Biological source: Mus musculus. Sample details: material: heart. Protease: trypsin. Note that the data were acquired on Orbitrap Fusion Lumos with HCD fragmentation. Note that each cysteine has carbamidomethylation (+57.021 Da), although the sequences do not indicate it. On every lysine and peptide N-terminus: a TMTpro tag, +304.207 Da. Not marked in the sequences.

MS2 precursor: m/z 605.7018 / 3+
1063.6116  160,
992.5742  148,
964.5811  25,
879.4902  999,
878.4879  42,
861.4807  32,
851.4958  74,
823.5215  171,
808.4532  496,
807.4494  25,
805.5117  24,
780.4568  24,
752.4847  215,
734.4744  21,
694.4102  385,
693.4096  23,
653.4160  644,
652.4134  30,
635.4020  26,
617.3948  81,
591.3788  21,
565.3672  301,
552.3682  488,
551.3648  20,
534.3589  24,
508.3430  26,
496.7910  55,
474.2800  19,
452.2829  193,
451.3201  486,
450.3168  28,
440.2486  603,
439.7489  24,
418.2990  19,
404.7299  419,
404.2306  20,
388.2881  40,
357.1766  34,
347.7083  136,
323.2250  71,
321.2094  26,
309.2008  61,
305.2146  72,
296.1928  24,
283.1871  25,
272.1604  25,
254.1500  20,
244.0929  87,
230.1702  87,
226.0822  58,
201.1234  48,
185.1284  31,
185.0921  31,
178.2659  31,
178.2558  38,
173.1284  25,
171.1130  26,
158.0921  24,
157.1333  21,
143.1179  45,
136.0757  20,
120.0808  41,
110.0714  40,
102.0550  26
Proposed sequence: FLENALAVTTK [near certain, 99%]
Mods: only the fixed ones | Chemical formula: C71[13C]14H141N15[15N]4O23 | Calculated monoisotopic mass: 1814.0799 Da | Matched intensity: 72% | Bonds covered: 10 of 10 | Protein match: Clustered mitochondria protein homolog (Cluh, Q5SW19) | Location: 1128-1138 | Organism: Mus musculus | Neutral mass: 1814.084 Da | Residues whose order the peaks leave open: none
What each peak is:
1063.6116  160 [b7],
992.5742  148 [b6],
964.5811  25 [a6],
879.4902  999 [b5],
878.4879  42 [none],
861.4807  32 [b5-H2O],
851.4958  74 [a5],
823.5215  171 [y5],
808.4532  496 [b4],
807.4494  25 [none],
805.5117  24 [y5-H2O],
780.4568  24 [a4],
752.4847  215 [y4],
734.4744  21 [y4-H2O],
694.4102  385 [b3],
693.4096  23 [none],
653.4160  644 [y3],
652.4134  30 [none],
635.4020  26 [y3-H2O],
617.3948  81 [none],
591.3788  21 [none],
565.3672  301 [b2],
552.3682  488 [y2],
551.3648  20 [none],
534.3589  24 [y2-H2O],
508.3430  26 [none],
496.7910  55 [none],
474.2800  19 [none],
452.2829  193 [b1],
451.3201  486 [y1],
450.3168  28 [none],
440.2486  603 [none],
439.7489  24 [none],
418.2990  19 [none],
404.7299  419 [none],
404.2306  20 [none],
388.2881  40 [none],
357.1766  34 [LEN internal],
347.7083  136 [none],
323.2250  71 [none],
321.2094  26 [none],
309.2008  61 [none],
305.2146  72 [tag ion],
296.1928  24 [none],
283.1871  25 [none],
272.1604  25 [AVT internal],
254.1500  20 [AVT-H2O internal],
244.0929  87 [EN internal],
230.1702  87 [none],
226.0822  58 [EN-H2O internal],
201.1234  48 [VT internal],
185.1284  31 [AL internal],
185.0921  31 [none],
178.2659  31 [none],
178.2558  38 [none],
173.1284  25 [VT-CO internal],
171.1130  26 [AV internal],
158.0921  24 [none],
157.1333  21 [AL-CO internal],
143.1179  45 [AV-CO internal],
136.0757  20 [none],
120.0808  41 [imm. F],
110.0714  40 [none],
102.0550  26 [imm. E]